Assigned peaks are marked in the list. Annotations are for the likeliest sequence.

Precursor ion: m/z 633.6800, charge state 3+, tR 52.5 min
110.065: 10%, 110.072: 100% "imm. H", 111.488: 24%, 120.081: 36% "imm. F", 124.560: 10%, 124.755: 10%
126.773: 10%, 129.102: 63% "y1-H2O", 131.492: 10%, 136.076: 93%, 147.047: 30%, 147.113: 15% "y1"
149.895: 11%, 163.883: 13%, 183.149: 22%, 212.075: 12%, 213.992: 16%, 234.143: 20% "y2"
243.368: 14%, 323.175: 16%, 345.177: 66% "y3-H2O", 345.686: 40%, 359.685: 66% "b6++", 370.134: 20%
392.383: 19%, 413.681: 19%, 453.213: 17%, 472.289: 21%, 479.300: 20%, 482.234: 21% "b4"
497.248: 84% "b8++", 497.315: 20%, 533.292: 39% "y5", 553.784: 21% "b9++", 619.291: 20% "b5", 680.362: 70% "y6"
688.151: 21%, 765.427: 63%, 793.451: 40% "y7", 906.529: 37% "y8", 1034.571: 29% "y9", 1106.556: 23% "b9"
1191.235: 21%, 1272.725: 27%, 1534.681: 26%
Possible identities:
  HKSEHVFQILFGIESK [90%]
Modifications: none; Monoisotopic mass: 1898.0050 Da; Mass error: +6.9 ppm; Explained intensity: 54%; Species: Homo sapiens; Precursor neutral mass: 1898.018 Da; Residues the ladder does not order: H1-E4, G12-E14

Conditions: The specimen is from Homo sapiens. Protein digestion was performed with trypsin. MS2 fragmentation method: HCD.